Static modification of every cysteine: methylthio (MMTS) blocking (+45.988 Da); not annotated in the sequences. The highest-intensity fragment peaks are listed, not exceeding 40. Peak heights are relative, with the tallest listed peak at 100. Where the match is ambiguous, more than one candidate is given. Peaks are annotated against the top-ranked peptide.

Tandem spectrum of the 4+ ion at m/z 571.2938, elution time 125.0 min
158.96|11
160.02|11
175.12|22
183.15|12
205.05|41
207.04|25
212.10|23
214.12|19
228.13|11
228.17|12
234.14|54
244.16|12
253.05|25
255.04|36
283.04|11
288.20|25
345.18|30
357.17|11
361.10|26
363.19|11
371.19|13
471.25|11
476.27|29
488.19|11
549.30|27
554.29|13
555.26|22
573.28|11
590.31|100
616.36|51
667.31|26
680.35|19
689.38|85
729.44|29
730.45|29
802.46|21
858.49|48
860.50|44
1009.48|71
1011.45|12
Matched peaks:
228.17	b_2
234.14	y_2
345.18	y_3-H2O
357.17	internal-NLE
363.19	y_3
471.25	b_4
476.27	y_4
573.28	y_5-NH3
590.31	y_5
667.31	b_11++
689.38	y_6
802.46	y_7
Best hit: VKDQVDEKEDFFLVNLESK
Reliability: high, 99%
Formula: C102H160N24O35; Calculated mass: 2281.1478 Da; Mass error: -0.7 ppm; Matched intensity: 36%; Bonds covered: 9 of 18; Protein match: U3 small nucleolar RNA-associated protein 20 (UTP20, P35194); Position in protein: 1835-1853; Species: Saccharomyces cerevisiae; Observed mass: 2281.146 Da

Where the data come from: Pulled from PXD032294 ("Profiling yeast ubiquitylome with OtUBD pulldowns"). This one is from Saccharomyces cerevisiae. The sample: material: whole cell lysate, affinity pulldown eluate; medium: YPD; time: mid-exponential phase. Enzymatic digestion was performed using trypsin. Acquired on Q Exactive.